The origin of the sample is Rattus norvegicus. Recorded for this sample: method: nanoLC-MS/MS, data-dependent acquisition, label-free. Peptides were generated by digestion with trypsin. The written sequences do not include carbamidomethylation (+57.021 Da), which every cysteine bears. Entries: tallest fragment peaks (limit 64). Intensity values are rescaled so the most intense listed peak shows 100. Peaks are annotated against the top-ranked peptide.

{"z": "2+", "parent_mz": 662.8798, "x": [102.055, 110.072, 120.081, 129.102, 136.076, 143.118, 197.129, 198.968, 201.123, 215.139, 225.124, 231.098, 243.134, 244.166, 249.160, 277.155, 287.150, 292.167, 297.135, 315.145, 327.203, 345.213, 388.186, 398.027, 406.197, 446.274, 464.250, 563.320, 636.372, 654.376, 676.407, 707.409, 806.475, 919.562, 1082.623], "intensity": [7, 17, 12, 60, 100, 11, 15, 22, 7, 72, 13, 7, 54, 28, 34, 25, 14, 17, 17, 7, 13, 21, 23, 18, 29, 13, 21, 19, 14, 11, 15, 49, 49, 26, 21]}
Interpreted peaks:
102.055,a1
129.102,y1-H2O
136.076,imm(Y)
215.139,a2
225.124,b2-H2O
243.134,b2
244.166,y2
249.160,int. LY-CO
277.155,int. LY
292.167,int. YK
327.203,y3-H2O
345.213,y3
388.186,b3-H2O
406.197,b3
464.250,int. AYKT
636.372,y5
707.409,y6
806.475,y7
919.562,y8
1082.623,y9
Putative peptide: ELYLVAYKTPK (firm)
Chemical formula: C64H101N13O17
Calculated mass: 1323.7438 Da
Mass error: +0.9 ppm
Explained intensity: 77%
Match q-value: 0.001
Order not shown by the fragments: E1-L2, Y7-K8, P10-K11